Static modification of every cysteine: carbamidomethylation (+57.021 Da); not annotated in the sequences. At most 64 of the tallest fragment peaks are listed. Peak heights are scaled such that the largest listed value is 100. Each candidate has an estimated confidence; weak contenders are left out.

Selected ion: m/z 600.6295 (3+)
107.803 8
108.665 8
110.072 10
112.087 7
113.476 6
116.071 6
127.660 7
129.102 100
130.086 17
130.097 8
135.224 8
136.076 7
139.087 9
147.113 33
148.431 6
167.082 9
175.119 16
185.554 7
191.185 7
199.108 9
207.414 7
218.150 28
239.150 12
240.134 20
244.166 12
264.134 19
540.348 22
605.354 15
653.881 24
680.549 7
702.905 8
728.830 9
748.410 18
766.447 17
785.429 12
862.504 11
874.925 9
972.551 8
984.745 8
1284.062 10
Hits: no reliable match
Precursor neutral mass: 1798.867 Da

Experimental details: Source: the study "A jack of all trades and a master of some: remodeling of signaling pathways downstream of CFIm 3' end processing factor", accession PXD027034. The sample originates from Homo sapiens. The sample: material: cultured cells (cell line). Measured on Q Exactive HF.